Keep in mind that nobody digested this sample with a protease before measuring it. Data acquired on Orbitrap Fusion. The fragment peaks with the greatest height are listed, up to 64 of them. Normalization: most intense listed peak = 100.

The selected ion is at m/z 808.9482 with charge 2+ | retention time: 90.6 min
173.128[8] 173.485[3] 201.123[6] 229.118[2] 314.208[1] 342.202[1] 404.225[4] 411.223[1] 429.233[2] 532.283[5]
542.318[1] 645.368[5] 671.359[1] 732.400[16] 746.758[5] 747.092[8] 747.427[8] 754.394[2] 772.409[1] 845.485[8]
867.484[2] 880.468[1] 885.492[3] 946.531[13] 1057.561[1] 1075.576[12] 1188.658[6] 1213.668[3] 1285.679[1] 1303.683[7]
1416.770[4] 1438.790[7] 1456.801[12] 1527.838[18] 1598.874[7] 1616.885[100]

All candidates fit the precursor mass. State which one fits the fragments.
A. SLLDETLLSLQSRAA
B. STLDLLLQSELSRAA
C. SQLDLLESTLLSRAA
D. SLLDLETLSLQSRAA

The answer is D.

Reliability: 99%
Peak annotations: 1616.885 (precursor+), 1527.838 (b14+), 732.400 (y7+), 946.531 (y9+), 1456.801 (b13+), 1075.576 (y10+), 173.128 (a2+), 845.485 (y8+), 1438.790 (b13-H2O+), 1303.683 (y12+), 201.123 (b2+), 1188.658 (y11+), 645.368 (y6+), 532.283 (y5+), 404.225 (y4+), 1416.770 (y13+), 885.492 (b8+), 1213.668 (b11+), 867.484 (b8-H2O+), 229.118 (internal LD), 429.233 (b4+), 754.394 (b7-H2O+), 411.223 (b4-H2O+), 671.359 (b6+), 542.318 (b5+), 1057.561 (y10-H2O+), 342.202 (internal LLD), 772.409 (b7+), 1285.679 (y12-H2O+), 314.208 (b3+)